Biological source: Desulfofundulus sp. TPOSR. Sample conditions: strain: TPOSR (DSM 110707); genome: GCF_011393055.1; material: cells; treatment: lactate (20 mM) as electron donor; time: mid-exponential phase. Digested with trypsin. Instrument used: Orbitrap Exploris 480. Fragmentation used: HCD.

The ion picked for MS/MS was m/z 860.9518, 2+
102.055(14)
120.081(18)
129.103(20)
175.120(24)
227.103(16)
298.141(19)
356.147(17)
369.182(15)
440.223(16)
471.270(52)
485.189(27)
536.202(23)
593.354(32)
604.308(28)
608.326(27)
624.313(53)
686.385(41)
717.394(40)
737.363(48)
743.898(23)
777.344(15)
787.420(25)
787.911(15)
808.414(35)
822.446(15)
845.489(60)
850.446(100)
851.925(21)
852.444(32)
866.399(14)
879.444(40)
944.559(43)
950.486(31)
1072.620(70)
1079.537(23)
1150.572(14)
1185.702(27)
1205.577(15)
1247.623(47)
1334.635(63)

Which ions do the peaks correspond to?
102.055 [E immonium] | 120.081 [F immonium] | 175.120 [y1] | 536.202 [b5] | 593.354 [y10++] | 604.308 [y5] | 686.385 [y12++] | 717.394 [y6] | 743.898 [y13++] | 777.344 [b7] | 787.420 [y14++] | 845.489 [y7] | 852.444 [prec-NH3++] | 944.559 [y8] | 1072.620 [y9] | 1185.702 [y10]

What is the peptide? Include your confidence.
{"FSDGEIQVKINESVR": "very strong, 99%"}

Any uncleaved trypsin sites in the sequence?
1, located after K9.